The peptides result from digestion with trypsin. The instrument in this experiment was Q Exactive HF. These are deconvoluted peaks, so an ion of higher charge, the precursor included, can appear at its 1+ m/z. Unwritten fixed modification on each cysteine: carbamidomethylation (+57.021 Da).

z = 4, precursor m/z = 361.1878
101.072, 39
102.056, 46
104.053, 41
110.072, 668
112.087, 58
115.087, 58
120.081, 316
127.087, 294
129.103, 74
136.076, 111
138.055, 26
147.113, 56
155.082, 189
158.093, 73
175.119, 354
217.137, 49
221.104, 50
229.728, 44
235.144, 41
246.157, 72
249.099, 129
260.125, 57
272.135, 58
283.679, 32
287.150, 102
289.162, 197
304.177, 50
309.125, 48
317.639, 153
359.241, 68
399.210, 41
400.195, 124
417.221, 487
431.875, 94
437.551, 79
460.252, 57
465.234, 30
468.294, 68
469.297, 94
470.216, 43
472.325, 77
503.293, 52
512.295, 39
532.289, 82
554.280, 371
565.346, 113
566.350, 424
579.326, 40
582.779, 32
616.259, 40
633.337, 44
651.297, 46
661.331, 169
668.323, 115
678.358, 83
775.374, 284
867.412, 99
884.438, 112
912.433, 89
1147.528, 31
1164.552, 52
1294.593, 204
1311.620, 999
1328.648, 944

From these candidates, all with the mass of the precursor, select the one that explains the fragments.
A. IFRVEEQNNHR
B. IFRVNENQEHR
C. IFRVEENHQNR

Option C, IFRVEENHQNR. b and y ions matched: 3 for A, 2 for B and 6 for C.

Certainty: 99%
Explained peaks: 101.072 imm Q | 102.056 imm E | 110.072 imm H | 112.087 imm R-NH3 | 120.081 imm F | 158.093 y1-NH3 | 175.119 y1 | 272.135 y2-NH3 | 289.162 y2 | 304.177 FR internal | 399.210 y3-H2O | 400.195 y3-NH3 | 417.221 y3 | 532.289 FRVE internal | 554.280 y4 | 582.779 y9-NH3++ | 651.297 y5-NH3 | 668.323 y5 | 1164.552 y9-NH3 | 1311.620 y10-NH3 | 1328.648 y10